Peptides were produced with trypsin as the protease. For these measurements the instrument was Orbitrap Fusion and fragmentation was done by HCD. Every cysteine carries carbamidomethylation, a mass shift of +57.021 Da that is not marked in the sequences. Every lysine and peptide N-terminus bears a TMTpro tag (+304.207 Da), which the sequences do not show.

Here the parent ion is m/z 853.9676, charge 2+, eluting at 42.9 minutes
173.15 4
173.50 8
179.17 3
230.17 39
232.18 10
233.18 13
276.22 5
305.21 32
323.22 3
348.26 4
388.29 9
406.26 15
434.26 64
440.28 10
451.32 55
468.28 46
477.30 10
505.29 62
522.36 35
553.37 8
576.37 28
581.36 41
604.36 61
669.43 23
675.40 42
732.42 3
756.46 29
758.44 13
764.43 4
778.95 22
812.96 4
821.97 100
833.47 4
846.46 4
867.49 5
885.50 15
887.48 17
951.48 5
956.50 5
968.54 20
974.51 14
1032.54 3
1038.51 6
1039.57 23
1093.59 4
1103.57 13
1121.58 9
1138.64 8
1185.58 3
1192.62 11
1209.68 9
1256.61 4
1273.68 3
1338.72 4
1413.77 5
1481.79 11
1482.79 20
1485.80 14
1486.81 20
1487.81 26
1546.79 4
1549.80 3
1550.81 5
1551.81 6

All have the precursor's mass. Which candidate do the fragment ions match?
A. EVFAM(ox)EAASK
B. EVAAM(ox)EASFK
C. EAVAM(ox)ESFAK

Choose C, EAVAM(ox)ESFAK. How many b and y ions match? 5 for A, 11 for B and 16 for C.

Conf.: 99%
Annotation:
mz,ion
305.21,cleaved tag
406.26,a1
434.26,b1
451.32,y1
477.30,a2
505.29,b2
522.36,y2
576.37,a3
604.36,b3
669.43,y3
675.40,b4
756.46,y4
758.44,b5-CH4SO
821.97,prec-CH4SO++
867.49,y5-H2O
885.50,y5
887.48,b6-CH4SO
951.48,b6
968.54,y6-CH4SO
974.51,b7-CH4SO
1032.54,y6
1038.51,b7
1039.57,y7-CH4SO
1103.57,y7
1121.58,b8-CH4SO
1138.64,y8-CH4SO
1185.58,b8
1192.62,b9-CH4SO
1209.68,y9-CH4SO
1256.61,b9
1273.68,y9